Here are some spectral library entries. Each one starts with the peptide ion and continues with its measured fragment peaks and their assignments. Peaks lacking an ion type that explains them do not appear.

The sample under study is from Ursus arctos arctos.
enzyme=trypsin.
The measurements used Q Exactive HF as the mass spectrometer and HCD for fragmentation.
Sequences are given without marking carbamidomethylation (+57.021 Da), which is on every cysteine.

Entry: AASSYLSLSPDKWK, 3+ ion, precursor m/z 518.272
• 115.087 (8364) <a2+>
• 129.102 (3357) <y1-H2O+>
• 130.087 (880) <y1-NH3+>
• 136.076 (10000) <imm Y>
• 143.082 (4792) <b2+>
• 147.076 (638) <int. SS-CO>
• 147.113 (1193) <y1+>
• 159.076 (475) <int. AS>
• 159.092 (684) <imm W>
• 173.129 (1092) <int. LS-CO>
• 175.071 (568) <int. SS>
• 185.092 (770) <int. SP>
• 201.123 (1278) <int. LS>
• 213.088 (517) <int. PD>
• 223.108 (1692) <int. SY-CO>
• 230.113 (586) <b3+>
• 244.129 (495) <int. DK>
• 249.160 (1765) <int. YL-CO>
• 251.102 (1368) <int. SY>
• 277.155 (867) <int. YL>
• 300.119 (491) <int. SPD>
• 320.124 (4360) <int. SSY-H2O>
• 333.192 (1729) <y2+>
• 337.186 (1100) <y5++>
• 338.134 (1968) <int. SSY>
• 341.181 (3049) <int. PDK>
• 346.176 (629) <int. SYL-H2O>
• 364.187 (745) <int. SYL>
• 380.704 (692) <y6++>
• 428.212 (1451) <int. SPDK>
• 451.218 (674) <int. SSYL>
• 461.287 (1967) <y3+>
• 480.761 (903) <y8++>
• 527.261 (1514) <int. PDKW>
• 537.305 (996) <y9++>
• 576.315 (816) <y4+>
• 618.833 (707) <y10++>
• 655.355 (548) <y5-H2O+>
• 673.367 (6548) <y5+>
• 705.868 (930) <y12++>
• 742.388 (557) <y6-H2O+>
• 760.399 (5278) <y6+>
• 873.484 (2393) <y7+>
• 942.506 (602) <y8-H2O+>
• 960.515 (7769) <y8+>
• 1073.598 (2700) <y9+>
• 1236.656 (465) <y10+>
Assignment confidence: 99%

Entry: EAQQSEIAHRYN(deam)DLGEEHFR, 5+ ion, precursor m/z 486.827
• 173.092 (1670) <a2+>
• 175.119 (2959) <y1+>
• 183.076 (6758) <b2-H2O+>
• 189.087 (2581) <int. SE-CO>
• 199.072 (1660) <int. SE-H2O>
• 200.103 (1730) <int. AQ>
• 217.082 (3120) <int. SE>
• 230.126 (2639) <y3++>
• 285.643 (3096) <y4-H2O++>
• 294.647 (1672) <y4++>
• 311.135 (4495) <b3-H2O+>
• 322.187 (5801) <y2+>
• 344.147 (1439) <int. N(deam)DL>
• 387.680 (4019) <y6++>
• 444.222 (4246) <y7++>
• 459.246 (6445) <y3+>
• 501.735 (3521) <y8++>
• 525.243 (3706) <y12+++>
• 548.922 (6001) <y13+++>
• 550.244 (1812) <y9-H2O++>
• 572.257 (2366) <int. HRYN(deam)>
• 586.616 (2267) <y14+++>
• 588.289 (5869) <y4+>
• 717.331 (2607) <y5+>
• 718.832 (1209) <y11++>
• 719.334 (1466) <y11++ 13C>
• 774.353 (10000) <y6+>
• 787.361 (2083) <y12++>
• 822.880 (2849) <y13++>
• 879.416 (1212) <y14++>
• 887.438 (2644) <y7+>
• 1002.465 (6665) <y8+>
Assignment confidence: 95%